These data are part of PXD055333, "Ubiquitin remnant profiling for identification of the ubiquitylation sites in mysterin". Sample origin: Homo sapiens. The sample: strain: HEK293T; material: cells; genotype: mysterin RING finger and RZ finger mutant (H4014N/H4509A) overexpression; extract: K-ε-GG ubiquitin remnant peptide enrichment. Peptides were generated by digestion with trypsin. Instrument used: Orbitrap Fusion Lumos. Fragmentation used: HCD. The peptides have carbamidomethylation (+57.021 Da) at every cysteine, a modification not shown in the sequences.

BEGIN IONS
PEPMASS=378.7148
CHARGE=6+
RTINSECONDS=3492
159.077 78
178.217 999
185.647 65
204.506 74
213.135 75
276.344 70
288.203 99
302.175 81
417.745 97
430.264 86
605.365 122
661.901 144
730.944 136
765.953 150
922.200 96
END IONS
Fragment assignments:
288.203	y(2)+ +LR
213.135	y(3)++ +H
605.365	y(10)++
661.901	y(11)++ +L
765.953	y(13)++ +AH
159.077	b(2)+ +TG
Putative IDs:
1) TGEAQIHAHLVRPYVGIHLR	probable
Chemical formula: C102H163N33O26
Mass error: +0.2 ppm
Cleavages seen: 6 of 19
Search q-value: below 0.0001
Protein match: GDP-fucose protein O-fucosyltransferase 1 (POFUT1, Q9H488)
Location: 221-240
Neutral mass: 2266.245 Da
Stretches of unproven order: T1-G2, E3-H7, A8-H9, V11-I17, L19-R20